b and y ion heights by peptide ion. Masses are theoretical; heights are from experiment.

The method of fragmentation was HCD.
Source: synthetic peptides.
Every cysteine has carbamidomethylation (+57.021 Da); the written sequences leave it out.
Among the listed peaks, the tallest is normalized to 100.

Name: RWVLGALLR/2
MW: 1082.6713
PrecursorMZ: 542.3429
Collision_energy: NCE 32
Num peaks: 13
175.119 100 y1
288.203 5 y2
343.188 4 b2
442.256 5 b3
529.346 14 y5
555.340 6 b4
612.362 10 b5
642.430 16 y6
683.399 32 b6
741.498 32 y7
796.483 58 b7
909.567 39 b8
927.577 63 y8

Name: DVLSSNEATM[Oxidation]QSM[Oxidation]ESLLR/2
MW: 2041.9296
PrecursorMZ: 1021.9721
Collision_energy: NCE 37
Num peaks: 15
175.119 41 y1
215.103 100 b2
288.203 18 y2
328.187 29 b3
401.287 15 y3
415.219 10 b4
488.319 43 y4
617.362 20 y5
745.336 6 b7
764.397 8 y6
851.429 18 y7
979.488 12 y8
1126.523 6 y9
1227.571 8 y10
1298.608 6 y11

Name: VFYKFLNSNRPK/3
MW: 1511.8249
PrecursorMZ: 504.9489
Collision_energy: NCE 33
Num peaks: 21
147.113 2 y1
244.166 10 y2
247.144 24 b2
301.174 3 y5^2
358.196 5 y6^2
400.267 6 y3
410.207 1 b3
414.738 2 y7^2
488.272 20 y8^2
514.310 13 y4
552.320 62 y9^2
601.342 34 y5
633.851 100 y10^2
635.341 5 b10^2
685.371 5 b5
707.385 77 y11^2
715.385 58 y6
798.455 1 b6
828.469 53 y7
975.537 91 y8
1103.632 11 y9

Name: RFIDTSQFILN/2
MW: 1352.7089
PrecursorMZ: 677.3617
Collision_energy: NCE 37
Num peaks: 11
133.061 43 y1
246.145 28 y2
417.261 6 b3
498.251 5 b8^2
532.288 37 b4
633.336 15 b5
720.367 13 b6
848.426 100 b7
995.495 94 b8
1108.579 24 b9
1221.663 4 b10

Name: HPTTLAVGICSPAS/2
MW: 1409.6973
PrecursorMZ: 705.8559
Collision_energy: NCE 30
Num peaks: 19
106.050 1 y1
177.087 5 y2
235.119 16 b2
274.140 100 y3
360.706 4 b7^2
361.172 24 y4
389.216 11 b8^2
445.758 13 b9^2
521.202 8 y5
525.774 2 b10^2
550.298 6 b5
621.336 14 b6
691.308 4 y7
720.404 28 b7
777.425 31 b8
790.376 2 y8
890.509 30 b9
1050.540 13 b10
1137.572 31 b11